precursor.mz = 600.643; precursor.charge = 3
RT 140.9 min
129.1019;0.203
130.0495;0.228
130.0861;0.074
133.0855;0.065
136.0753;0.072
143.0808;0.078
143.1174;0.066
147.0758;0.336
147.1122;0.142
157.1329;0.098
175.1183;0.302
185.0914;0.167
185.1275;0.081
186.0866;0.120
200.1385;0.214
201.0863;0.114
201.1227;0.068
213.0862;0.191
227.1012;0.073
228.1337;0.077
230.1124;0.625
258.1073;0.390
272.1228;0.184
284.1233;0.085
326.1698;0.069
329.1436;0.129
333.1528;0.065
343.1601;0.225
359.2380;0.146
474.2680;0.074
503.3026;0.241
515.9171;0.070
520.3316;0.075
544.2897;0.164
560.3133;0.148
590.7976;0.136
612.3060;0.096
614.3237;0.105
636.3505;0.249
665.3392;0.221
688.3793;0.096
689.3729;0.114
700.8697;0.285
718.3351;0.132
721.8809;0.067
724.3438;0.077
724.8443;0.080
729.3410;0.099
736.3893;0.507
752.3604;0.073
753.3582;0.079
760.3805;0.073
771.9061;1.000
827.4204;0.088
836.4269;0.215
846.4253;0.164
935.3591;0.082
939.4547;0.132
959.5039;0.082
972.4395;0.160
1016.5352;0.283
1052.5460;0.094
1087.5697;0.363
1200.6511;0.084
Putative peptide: [+57.0215]-AEAAEAIAGLKEDDAIR
ID confidence: likely, 70%
Could also be: AE[+57.0215]AAEAIAGLKEDDAIR, unlikely, 10%
Positional isomers that this scan does not fully resolve.
Assigned peaks, assuming the first:
- 175.12: y1 +R
- 359.24: y3 +AI
- 474.27: y4 +D
- 718.34: y6 +ED
- 846.43: y7 +K
- 959.50: y8 +L
- 1016.54: y9 +G
- 1087.57: y10 +A
- 544.29: y10++
- 1200.65: y11 +I
- 636.35: y12++ +A
- 700.87: y13++ +E
- 736.39: y14++ +A
- 771.91: y15++ +A
- 836.43: y16++ +E
- 258.11: b2 +[+57.0215]-AE
- 329.14: b3 +A
- 827.42: y16-H2O++
- 230.11: a2
- 143.08: int(AA)
- 157.13: int(AI-CO)
- 185.13: int(AI)
- 201.09: int(EA)
- 272.12: int(EAA)
- 343.16: int(AAEA)

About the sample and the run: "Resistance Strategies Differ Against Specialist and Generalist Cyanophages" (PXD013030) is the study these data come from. Recorded for this sample: organism: Synechococcus; treatment: cyanophage infection. The digest was prepared with trypsin. Mass spectrometer Q Exactive, fragmentation HCD.